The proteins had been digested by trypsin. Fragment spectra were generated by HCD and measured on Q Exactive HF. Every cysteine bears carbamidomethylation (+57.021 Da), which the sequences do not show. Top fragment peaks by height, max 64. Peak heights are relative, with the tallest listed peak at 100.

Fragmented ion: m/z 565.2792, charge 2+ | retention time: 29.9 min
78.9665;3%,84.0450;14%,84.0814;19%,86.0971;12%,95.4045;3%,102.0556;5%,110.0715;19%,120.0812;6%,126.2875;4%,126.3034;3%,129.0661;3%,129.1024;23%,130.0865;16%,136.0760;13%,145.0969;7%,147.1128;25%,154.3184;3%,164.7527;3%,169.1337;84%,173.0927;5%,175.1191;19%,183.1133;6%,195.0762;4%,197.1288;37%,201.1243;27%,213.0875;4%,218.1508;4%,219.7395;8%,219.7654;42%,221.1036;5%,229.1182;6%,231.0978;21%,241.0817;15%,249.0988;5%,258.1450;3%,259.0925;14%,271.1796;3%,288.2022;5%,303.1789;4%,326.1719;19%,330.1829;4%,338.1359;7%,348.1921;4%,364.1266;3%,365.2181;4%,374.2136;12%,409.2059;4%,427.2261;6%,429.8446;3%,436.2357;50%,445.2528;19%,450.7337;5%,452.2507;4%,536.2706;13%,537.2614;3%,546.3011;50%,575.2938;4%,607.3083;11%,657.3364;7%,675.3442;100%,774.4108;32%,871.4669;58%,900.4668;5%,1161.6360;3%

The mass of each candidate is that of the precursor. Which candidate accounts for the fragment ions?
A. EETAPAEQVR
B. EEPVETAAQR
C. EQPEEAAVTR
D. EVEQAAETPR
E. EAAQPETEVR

B (EEPVETAAQR). The b and y ion matches total 4 for A, 10 for B, 1 for C, 2 for D and 1 for E.

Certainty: 99%
Annotated peaks: 84.0450 -> imm(E-H2O) | 102.0556 -> a1 | 145.0969 -> int. TA-CO | 169.1337 -> int. PV-CO | 173.0927 -> int. TA | 175.1191 -> y1 | 197.1288 -> int. PV | 201.1243 -> int. VE-CO | 229.1182 -> int. VE | 231.0978 -> a2 | 241.0817 -> b2-H2O | 259.0925 -> b2 | 303.1789 -> y2 | 326.1719 -> int. EPV | 338.1359 -> b3-H2O | 374.2136 -> y3 | 427.2261 -> y8-H2O++ | 436.2357 -> y8++ | 445.2528 -> y4 | 546.3011 -> y5 | 657.3364 -> y6-H2O | 675.3442 -> y6 | 774.4108 -> y7 | 871.4669 -> y8